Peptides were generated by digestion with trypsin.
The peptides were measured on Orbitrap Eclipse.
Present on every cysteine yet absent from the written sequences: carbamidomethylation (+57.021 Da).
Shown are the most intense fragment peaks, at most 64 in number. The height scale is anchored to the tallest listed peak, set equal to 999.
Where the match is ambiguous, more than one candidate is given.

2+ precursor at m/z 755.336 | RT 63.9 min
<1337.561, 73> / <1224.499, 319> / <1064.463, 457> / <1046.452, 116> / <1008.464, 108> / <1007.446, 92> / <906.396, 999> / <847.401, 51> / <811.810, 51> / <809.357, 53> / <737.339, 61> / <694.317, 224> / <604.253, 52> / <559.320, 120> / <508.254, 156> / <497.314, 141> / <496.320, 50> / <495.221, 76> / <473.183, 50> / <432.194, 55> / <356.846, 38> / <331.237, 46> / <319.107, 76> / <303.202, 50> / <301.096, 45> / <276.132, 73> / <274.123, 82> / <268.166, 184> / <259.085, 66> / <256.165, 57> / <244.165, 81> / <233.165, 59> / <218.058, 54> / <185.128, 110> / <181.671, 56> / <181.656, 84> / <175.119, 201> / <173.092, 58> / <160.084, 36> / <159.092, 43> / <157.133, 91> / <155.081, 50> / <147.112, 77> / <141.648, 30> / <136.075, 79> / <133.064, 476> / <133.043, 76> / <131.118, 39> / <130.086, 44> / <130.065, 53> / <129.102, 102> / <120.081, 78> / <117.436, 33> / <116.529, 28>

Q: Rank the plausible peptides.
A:
- ATLCGTPDADAFDR (prob. 99%)

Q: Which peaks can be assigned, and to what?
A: {"906.396": "y8", "1064.463": "y10", "1224.499": "y11", "694.317": "y6", "175.119": "y1", "268.166": "b3-H2O", "508.254": "y4", "1046.452": "y10-H2O", "1007.446": "y9", "274.123": "internal-LC", "120.081": "imm. F", "495.221": "y9-H2O^2+", "319.107": "internal-CGT", "133.043": "imm. C(cam)", "1337.561": "y12", "173.092": "b2", "432.194": "internal-TLCG", "218.058": "internal-CG", "809.357": "y7", "155.081": "b2-H2O", "301.096": "internal-CGT-H2O"}

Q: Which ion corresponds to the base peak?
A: m/z 906.396 represents y8, namely the last 8 residues (PDADAFDR), charge 1+.

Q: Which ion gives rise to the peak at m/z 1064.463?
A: The peak at m/z 1064.463 belongs to y10, i.e. the last 10 residues (GTPDADAFDR), charge 1+.

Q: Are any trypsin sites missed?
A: None.